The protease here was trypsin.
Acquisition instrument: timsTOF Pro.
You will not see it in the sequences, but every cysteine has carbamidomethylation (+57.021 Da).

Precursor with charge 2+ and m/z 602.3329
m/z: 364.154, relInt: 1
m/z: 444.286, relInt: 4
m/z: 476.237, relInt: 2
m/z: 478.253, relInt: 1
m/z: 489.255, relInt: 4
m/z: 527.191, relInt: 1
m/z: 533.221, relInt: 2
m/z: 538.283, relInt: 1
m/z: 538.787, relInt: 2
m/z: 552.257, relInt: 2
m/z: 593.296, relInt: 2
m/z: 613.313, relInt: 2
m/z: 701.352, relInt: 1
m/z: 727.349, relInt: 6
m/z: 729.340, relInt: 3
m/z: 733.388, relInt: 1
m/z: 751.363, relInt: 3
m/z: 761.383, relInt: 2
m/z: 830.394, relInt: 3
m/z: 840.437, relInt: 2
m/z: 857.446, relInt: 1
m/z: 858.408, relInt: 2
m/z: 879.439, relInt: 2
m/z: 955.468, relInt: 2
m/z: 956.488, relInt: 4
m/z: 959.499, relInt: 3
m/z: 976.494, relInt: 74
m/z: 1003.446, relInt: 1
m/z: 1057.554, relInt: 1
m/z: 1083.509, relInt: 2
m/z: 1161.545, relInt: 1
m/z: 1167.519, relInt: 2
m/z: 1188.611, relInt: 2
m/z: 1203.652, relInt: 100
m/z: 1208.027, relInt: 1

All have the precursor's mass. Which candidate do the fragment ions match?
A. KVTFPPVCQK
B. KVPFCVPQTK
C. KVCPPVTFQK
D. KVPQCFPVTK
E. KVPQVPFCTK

Candidate D: KVPQCFPVTK. How many b and y ions match? 3 for A, 5 for B, 3 for C, 8 for D and 5 for E.

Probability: 99%
Fragment matches: 444.286 y4, 533.221 int PQCF, 538.283 y9^2, 613.313 b5, 729.340 int PQCFPV, 857.446 b7, 879.439 y7, 956.488 b8, 976.494 y8, 1057.554 b9, 1203.652 p